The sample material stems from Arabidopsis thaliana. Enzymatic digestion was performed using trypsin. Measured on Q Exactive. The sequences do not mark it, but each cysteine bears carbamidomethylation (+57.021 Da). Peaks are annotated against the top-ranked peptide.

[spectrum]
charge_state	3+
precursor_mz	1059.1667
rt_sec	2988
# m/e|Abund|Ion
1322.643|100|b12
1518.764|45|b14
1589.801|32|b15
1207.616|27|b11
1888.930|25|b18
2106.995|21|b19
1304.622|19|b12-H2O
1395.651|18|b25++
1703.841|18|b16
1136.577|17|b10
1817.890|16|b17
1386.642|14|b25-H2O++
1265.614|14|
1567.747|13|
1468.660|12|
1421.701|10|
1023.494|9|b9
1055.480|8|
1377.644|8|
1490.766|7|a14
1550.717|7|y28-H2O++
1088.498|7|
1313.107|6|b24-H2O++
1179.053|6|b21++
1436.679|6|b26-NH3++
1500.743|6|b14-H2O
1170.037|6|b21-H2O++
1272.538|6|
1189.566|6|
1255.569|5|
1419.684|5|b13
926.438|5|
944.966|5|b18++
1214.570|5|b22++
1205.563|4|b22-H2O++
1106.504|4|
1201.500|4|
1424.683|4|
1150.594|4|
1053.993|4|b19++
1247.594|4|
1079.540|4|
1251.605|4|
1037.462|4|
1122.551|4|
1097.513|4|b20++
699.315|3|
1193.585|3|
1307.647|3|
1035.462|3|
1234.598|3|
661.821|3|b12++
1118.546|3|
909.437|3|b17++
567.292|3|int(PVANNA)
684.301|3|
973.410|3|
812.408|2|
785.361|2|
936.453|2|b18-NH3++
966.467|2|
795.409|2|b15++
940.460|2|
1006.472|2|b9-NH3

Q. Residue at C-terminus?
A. Asparagine (N)

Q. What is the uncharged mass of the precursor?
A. Neutral mass: 3174.478 Da; formula: (m/z − 1.00728) × 3.

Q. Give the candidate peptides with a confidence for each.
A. GPIENLFDHLADPVANNAW(diox)SYATNFVPGN - 0.90

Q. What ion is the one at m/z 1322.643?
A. At m/z 1322.643: b12, corresponding to the first 12 residues (GPIENLFDHLAD), charge 1+.